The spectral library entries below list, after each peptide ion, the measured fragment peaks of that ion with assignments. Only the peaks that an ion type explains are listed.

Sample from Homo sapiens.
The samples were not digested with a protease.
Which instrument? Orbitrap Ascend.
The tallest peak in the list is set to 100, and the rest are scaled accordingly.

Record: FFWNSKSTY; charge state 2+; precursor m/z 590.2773
120.081(100) F immonium
136.076(25) Y immonium
159.092(35) W immonium
182.081(25) y1
267.149(96) a2
295.144(19) b2
334.155(6) internal-FW
388.163(4) internal-WNS
498.253(6) y4
585.288(20) y5
682.301(7) b5
699.331(18) y6
868.389(25) y7-NH3
885.410(88) y7
1032.480(9) y8
Confidence in the match: 99%

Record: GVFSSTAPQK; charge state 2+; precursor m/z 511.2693
120.081(100) F immonium
129.102(77) a2
147.113(14) y1
157.097(10) b2
372.224(55) y3
443.261(15) y4
502.762(10) p-NH3++
544.312(14) y5
631.339(59) y6
718.374(89) y7
865.443(82) y8
Confidence in the match: 99%